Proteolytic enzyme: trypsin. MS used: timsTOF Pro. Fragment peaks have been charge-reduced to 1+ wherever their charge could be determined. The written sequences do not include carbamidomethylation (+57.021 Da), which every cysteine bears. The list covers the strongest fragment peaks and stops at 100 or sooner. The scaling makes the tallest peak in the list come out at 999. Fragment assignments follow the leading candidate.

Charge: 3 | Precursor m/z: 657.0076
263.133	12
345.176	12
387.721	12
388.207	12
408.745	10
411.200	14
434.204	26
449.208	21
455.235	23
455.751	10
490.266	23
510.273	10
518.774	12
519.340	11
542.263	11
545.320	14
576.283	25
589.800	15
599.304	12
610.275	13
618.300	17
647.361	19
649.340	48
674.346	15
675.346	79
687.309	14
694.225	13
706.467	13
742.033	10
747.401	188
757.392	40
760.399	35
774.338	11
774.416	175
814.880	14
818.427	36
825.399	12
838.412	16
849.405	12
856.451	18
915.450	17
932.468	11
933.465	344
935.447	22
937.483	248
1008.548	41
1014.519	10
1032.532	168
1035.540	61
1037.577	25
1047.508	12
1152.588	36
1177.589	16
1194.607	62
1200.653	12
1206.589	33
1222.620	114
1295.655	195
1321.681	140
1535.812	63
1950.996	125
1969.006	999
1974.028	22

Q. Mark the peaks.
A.
ion	m/z
y(4)	434.204
b(4)	490.266
b(9)^2	518.774
b(6)	675.346
y(6)	747.401
b(7)-NH3	757.392
b(7)	774.416
y(8)-H2O	915.450
y(8)	933.465
b(8)	937.483
y(9)-H2O	1014.519
y(9)	1032.532
y(10)-H2O	1177.589
b(11)	1222.620
b(12)	1321.681
b(13)	1535.812
p	1969.006

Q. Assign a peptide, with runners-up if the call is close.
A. VKDFANVYVDAVK(+86.04)DSGR
Reliability: strong

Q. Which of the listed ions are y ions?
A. y4, y6, y8 and y9.